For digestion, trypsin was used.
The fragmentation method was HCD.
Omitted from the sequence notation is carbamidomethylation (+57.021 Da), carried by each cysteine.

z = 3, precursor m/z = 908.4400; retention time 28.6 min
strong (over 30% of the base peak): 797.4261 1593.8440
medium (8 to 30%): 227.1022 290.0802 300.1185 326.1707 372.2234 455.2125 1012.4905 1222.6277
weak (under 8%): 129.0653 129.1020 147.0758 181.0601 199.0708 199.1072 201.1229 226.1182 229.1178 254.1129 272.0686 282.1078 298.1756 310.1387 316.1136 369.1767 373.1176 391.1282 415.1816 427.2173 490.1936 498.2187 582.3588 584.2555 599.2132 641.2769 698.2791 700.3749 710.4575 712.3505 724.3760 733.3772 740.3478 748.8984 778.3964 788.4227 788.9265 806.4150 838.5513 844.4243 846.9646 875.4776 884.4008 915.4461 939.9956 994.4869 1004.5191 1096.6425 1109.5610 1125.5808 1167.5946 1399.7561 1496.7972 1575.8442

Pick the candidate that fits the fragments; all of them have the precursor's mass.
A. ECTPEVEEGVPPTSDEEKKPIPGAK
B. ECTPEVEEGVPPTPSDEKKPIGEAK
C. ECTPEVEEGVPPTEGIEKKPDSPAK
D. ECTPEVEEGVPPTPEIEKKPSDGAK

A - ECTPEVEEGVPPTSDEEKKPIPGAK. Tally of matched b and y ions: 17 for A, 12 for B, 12 for C and 12 for D.

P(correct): 99%
Matched peaks: [(129.0653, "internal GA"), (129.1020, "y1-H2O"), (199.1072, "internal TP"), (201.1229, "y2-NH3"), (226.1182, "internal PGA"), (227.1022, "internal PE"), (229.1178, "internal EV"), (272.0686, "b2-H2O"), (290.0802, "b2"), (316.1136, "internal EEG"), (326.1707, "internal PEV"), (372.2234, "y4"), (373.1176, "b3-H2O"), (391.1282, "b3"), (415.1816, "internal VEEG"), (427.2173, "internal TPEV"), (455.2125, "internal PEVE"), (498.2187, "internal PPTSD"), (582.3588, "y6"), (584.2555, "internal PEVEE"), (599.2132, "b5-H2O"), (641.2769, "internal PEVEEG"), (698.2791, "b6-H2O"), (700.3749, "y13 2+"), (710.4575, "y7"), (748.8984, "y14 2+"), (778.3964, "y22 3+"), (788.4227, "y15-H2O 2+"), (788.9265, "y15-NH3 2+"), (797.4261, "y15 2+"), (838.5513, "y8"), (846.9646, "y16 2+"), (875.4776, "y17 2+"), (939.9956, "y18 2+"), (1004.5191, "y19 2+"), (1096.6425, "y10"), (1109.5610, "y21-H2O 2+"), (1399.7561, "y13"), (1496.7972, "y14"), (1575.8442, "y15-H2O"), (1593.8440, "y15")]